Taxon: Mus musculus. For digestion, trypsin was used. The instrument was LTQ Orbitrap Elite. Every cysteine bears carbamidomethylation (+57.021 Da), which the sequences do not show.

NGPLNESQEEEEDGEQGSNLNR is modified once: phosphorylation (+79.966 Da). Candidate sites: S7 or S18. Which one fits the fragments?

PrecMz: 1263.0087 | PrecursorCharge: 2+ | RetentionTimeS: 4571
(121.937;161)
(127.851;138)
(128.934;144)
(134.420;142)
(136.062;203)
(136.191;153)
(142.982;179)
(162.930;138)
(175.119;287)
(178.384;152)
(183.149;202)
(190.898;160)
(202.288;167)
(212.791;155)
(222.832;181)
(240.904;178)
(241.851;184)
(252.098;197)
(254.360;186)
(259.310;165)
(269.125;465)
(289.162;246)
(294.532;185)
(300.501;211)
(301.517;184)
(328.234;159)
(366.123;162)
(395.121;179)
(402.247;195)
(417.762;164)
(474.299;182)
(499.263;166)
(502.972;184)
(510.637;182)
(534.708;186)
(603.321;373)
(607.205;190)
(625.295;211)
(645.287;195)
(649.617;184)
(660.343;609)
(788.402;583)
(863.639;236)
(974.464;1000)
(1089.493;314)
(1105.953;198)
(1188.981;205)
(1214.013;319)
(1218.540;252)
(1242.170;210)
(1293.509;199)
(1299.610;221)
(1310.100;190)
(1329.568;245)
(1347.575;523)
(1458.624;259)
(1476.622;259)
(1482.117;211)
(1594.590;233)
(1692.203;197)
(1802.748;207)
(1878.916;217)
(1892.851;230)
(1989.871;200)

Ion evidence (y6 at 660.343, y7 at 788.402 and y9 at 974.464) fits S7, not S18. The position is S7, as in NGPLNES[+79.9663]QEEEEDGEQGSNLNR.

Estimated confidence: almost certain
Peak annotations: y1 175.119 | y2 289.162 | y3 402.247 | y5 603.321 | y6 660.343 | y7 788.402 | y9 974.464 | y10 1089.493 | y11 1218.540 | y12 1347.575 | y13 1476.622 | b3 269.125 | b6 625.295 | y4-NH3 499.263 | y12-H2O 1329.568 | y16-H3PO4 1802.748 | b3-NH3 252.098 | p-H3PO4++ 1214.013